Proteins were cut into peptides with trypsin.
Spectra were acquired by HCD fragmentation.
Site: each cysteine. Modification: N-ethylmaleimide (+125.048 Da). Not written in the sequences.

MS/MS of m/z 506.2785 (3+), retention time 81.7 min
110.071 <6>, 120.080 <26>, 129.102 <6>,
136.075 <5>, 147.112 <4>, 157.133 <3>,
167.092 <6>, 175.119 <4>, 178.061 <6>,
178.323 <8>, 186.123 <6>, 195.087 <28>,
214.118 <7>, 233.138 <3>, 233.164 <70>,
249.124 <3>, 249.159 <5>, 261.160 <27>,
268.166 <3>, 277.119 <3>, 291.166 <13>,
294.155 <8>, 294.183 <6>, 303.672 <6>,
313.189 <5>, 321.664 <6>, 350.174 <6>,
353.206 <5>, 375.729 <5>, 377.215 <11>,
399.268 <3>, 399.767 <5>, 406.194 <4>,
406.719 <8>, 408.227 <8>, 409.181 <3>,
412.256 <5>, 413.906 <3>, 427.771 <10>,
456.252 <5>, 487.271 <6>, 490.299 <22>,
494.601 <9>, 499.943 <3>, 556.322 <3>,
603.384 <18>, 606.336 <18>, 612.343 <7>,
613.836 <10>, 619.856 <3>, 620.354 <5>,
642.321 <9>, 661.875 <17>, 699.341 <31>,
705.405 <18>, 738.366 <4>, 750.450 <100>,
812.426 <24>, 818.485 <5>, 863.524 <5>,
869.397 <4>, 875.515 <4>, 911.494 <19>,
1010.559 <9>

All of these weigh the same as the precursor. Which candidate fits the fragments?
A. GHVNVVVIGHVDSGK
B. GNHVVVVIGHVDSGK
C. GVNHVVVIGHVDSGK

Which one? A, GHVNVVVIGHVDSGK. b and y ion matches: 24 for A, 20 for B and 20 for C.

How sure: firm, 99%
Peak identities:
imm H 110.07
y1-H2O 129.10
y1 147.11
a2 167.09
y2-H2O 186.12
b2 195.09
y3 291.17
b3 294.16
b6++ 303.67
internal VNV 313.19
y6++ 321.66
y7++ 350.17
b7++ 353.21
y4 406.19
y8++ 406.72
internal GHVD 409.18
internal VNVV 412.26
y9++ 456.25
y14+++ 487.27
b11++ 556.32
b6 606.34
y12++ 612.34
b12++ 613.84
y6 642.32
y13++ 661.88
y7 699.34
b7 705.41
y8 812.43
b8 818.49
b9 875.52
y9 911.49
y10 1010.56
Likely interfering peptide: FIFLLTTR (2+), giving y1 175.12, b2 261.16, y3 377.22, b3 408.23, y4 490.30, y5 603.38, y6 750.45